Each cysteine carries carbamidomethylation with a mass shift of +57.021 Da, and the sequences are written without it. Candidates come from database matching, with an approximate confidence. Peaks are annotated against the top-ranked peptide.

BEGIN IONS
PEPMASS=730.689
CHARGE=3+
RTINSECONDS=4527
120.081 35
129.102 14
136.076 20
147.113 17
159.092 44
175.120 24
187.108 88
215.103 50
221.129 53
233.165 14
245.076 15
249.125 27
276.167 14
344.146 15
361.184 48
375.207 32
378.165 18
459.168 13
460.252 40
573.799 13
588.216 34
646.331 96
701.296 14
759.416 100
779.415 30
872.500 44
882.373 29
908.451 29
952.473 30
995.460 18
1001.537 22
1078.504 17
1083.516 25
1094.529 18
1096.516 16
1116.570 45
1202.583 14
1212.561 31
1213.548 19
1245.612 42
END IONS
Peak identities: 646.33 y10-NH3(2+), 159.09 W immonium, 375.21 y3, 779.42 y6, 882.37 b7, 908.45 y7, 136.08 Y immonium, 995.46 b8, 1094.53 y8, 1078.50 b9-H2O, 147.11 y1, 1096.52 b9, 129.10 y1-H2O
Best candidate: INDHICEITWEYLQPMK
P(correct): 90%
Runners-up: -
Mods: only the fixed ones
Formula: C98H148N24O29S2
Share of listed intensity explained: 30%
Bonds covered: 7 of 16
Taxon: Mus musculus
Order not fixed by the main ion series: I1-E7, Y12-Q14, P15-M16
Probable co-eluting peptide: DVEDEILWVGER/2 at m/z 730.36, with 175.12 y1, 215.10 b2, 344.15 b3, 361.18 y3, 460.25 y4, 588.22 b5, 701.30 b6, 759.42 y6, 872.50 y7, 1001.54 y8, 1116.57 y9, 1245.61 y10

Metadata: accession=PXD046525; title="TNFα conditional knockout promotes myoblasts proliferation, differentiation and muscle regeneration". organism=Mus musculus. The sample: material: primary myoblasts; genotype: floxed control (Tnf flox); time: 2 days differentiation; extract: nuclear protein fraction. Peptides were generated by digestion with trypsin. Which instrument and fragmentation? Orbitrap Exploris 480 and HCD.